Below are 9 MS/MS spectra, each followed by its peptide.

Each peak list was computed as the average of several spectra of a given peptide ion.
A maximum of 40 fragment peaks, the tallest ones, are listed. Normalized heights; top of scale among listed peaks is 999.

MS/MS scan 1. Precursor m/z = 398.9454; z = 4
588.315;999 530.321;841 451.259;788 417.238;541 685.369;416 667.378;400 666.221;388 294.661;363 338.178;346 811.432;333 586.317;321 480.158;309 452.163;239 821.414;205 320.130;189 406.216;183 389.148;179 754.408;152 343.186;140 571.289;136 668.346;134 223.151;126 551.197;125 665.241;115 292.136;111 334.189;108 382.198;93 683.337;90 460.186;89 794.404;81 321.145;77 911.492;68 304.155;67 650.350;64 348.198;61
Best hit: QAHC[Carbamidomethyl]ADVGSHLLER
Certainty: probable
Theoretical neutral mass: 1591.7525 Da
Annotated peaks: {"y2": 304.155, "y3": 417.238, "y4": 530.321, "y5": 667.378, "y5^2": 334.189, "y6": 754.408, "y7": 811.432, "y7^2": 406.216, "y5-17": 650.350, "y7-17": 794.404, "b3-17": 320.130, "b4-17": 480.158, "b5-17": 551.197, "b6-18": 665.241, "b6-17": 666.221, "internal SHL": 338.178, "internal SHLL": 451.259}

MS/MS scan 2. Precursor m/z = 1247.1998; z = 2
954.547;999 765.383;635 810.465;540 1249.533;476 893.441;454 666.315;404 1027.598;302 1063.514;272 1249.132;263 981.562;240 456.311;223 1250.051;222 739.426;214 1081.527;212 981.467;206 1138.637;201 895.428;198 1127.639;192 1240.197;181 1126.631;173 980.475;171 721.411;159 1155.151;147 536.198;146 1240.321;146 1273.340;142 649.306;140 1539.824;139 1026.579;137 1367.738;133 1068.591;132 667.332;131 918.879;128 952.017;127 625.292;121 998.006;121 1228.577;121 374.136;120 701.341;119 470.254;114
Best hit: SPLLLGSAAGISASAATAPAQTTPLVK
Certainty: probable
Theoretical neutral mass: 2492.3850 Da
Annotated peaks: {"y4": 456.311, "y9": 954.547, "y11": 1126.631, "y25^2": 1155.151, "b8": 739.426, "b9": 810.465, "b13": 1138.637, "b16": 1367.738, "b18": 1539.824, "b8-18": 721.411, "y11 M+1": 1127.639}

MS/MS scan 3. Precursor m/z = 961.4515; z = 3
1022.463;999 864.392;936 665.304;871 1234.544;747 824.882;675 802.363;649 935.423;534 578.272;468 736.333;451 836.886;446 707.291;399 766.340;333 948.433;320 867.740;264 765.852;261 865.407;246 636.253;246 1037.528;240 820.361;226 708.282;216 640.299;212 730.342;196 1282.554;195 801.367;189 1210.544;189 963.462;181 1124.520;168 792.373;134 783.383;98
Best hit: SSEGFQALQQSAPGAAAASTSAQASAADSSK
Certainty: probable
Theoretical neutral mass: 2881.3326 Da
Annotated peaks: {"y6": 578.272, "y7": 665.304, "y8": 736.333, "y9": 864.392, "y10": 935.423, "y11": 1022.463, "y13": 1210.544, "y19^2": 824.882, "b6": 636.253, "b7": 707.291, "b8": 820.361, "b9": 948.433, "b12": 1234.544, "b8-18": 802.363, "a8": 792.373, "b7 M+1": 708.282, "y9 M+1": 865.407}

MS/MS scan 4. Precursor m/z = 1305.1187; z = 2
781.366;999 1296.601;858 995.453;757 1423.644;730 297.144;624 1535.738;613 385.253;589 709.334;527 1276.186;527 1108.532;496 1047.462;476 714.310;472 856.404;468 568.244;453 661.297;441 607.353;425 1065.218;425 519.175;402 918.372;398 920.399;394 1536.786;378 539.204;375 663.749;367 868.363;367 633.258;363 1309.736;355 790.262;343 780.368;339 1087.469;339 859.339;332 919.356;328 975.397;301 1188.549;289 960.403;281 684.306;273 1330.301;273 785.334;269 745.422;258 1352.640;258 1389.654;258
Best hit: SMEDGLVADGVIAQDISQASNFWR
Certainty: probable
Theoretical neutral mass: 2608.2228 Da
Annotated peaks: {"y5": 709.334, "y6": 780.368, "y8": 995.453, "y9": 1108.532, "y13": 1535.738, "b9": 918.372, "b10": 975.397, "b7-18": 714.310, "b8-18": 785.334, "precursor-17^2": 1296.601}

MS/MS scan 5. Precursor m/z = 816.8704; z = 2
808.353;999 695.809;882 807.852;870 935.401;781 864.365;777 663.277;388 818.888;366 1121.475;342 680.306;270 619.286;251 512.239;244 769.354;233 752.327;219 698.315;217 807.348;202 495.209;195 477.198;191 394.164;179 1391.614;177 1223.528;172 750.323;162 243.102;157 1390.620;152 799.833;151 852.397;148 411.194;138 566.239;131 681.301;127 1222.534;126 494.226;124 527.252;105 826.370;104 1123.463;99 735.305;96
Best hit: QNPATWAGGMGNSWR
Certainty: confident
Theoretical neutral mass: 1631.7263 Da
Annotated peaks: {"y5": 619.286, "y6": 750.323, "y7": 807.348, "y8": 864.365, "y9": 935.401, "y10": 1121.475, "y11": 1222.534, "y13": 1390.620, "y13^2": 695.809, "b2": 243.102, "b4": 411.194, "b5": 512.239, "b6": 698.315, "b7": 769.354, "b8": 826.370, "b4-17": 394.164, "b5-18": 494.226, "b5-17": 495.209, "b6-18": 680.306, "b7-17": 752.327, "precursor-18^2": 807.852, "precursor-17^2": 808.353, "internal PATWA": 527.252, "b6-18 M+1": 681.301, "y11 M+1": 1223.528, "y13 M+1": 1391.614}

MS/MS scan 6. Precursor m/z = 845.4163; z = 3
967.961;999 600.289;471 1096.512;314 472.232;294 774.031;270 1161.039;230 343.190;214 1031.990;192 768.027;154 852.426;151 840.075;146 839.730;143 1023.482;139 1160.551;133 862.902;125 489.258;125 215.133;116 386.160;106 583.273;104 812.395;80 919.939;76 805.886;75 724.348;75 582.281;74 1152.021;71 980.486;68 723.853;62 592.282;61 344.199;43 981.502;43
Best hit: TLQEQPLDYETHVQYIQC[Carbamidomethyl]LR
Certainty: probable
Theoretical neutral mass: 2533.2271 Da
Annotated peaks: {"y6": 852.426, "y7": 980.486, "y11^2": 723.853, "y13^2": 862.902, "y15^2": 967.961, "y16^2": 1031.990, "y17^2": 1096.512, "y18^2": 1160.551, "y18^3": 774.031, "b2": 215.133, "b3": 343.190, "b4": 472.232, "b5": 600.289, "y16-17^2": 1023.482, "y18-17^2": 1152.021, "b5-18": 582.281, "b5-17": 583.273, "precursor-17^3": 839.730, "internal QEQ": 386.160, "b3 M+1": 344.199, "y11^2 M+1": 724.348, "precursor-17^3 M+1": 840.075, "y7 M+1": 981.502, "y18^2 M+1": 1161.039}

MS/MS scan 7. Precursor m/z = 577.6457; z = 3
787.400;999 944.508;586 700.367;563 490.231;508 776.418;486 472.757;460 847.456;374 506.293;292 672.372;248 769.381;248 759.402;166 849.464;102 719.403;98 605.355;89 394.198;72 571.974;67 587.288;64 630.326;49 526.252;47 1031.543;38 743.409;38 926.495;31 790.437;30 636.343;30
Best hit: RFEGPISPAGNVPVYK
Certainty: confident
Theoretical neutral mass: 1729.9152 Da
Annotated peaks: {"y4": 506.293, "y5": 605.355, "y6": 719.403, "y7": 776.418, "y8": 847.456, "y9": 944.508, "y9^2": 472.757, "y10": 1031.543, "b4": 490.231, "b5": 587.288, "b6": 700.367, "b7": 787.400, "b7^2": 394.198, "y7-17": 759.402, "b7-18": 769.381, "a6": 672.372, "precursor-17^3": 571.974}

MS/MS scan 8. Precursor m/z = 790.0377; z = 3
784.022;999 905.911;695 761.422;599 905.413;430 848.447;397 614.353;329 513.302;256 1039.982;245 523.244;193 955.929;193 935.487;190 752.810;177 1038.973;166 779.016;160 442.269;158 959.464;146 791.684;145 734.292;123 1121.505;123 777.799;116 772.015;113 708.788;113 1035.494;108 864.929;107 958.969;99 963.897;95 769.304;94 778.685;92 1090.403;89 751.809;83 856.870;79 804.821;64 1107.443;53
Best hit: QYC[Carbamidomethyl]STGVHSSPQTSSFTAPAVR
Certainty: probable
Theoretical neutral mass: 2367.0914 Da
Annotated peaks: {"y4": 442.269, "y5": 513.302, "y6": 614.353, "y7": 761.422, "y8": 848.447, "y9": 935.487, "y17^2": 864.929, "y19^2": 958.969, "y20^2": 1038.973, "b10": 1107.443, "b18^2": 963.897, "b10-17": 1090.403, "b13-17^2": 708.788, "b14-18^2": 751.809, "precursor-18^3": 784.022, "y19^2 M+1": 959.464}

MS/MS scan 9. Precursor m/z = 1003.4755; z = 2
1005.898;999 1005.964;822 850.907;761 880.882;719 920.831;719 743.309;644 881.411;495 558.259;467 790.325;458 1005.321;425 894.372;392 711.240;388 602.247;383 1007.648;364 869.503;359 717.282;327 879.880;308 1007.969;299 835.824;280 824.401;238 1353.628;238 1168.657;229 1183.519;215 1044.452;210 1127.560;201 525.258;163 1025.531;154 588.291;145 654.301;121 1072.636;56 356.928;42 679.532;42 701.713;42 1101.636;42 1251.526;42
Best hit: SGYIHHC[Carbamidomethyl]LVDGLEYNTK
Certainty: probable
Theoretical neutral mass: 2004.9364 Da
Annotated peaks: {"y4": 525.258, "y5": 654.301, "y7": 824.401, "b5": 558.259, "b15^2": 879.880}

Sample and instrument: This sample is of Zea mays origin. Ion dissociation was performed by CID.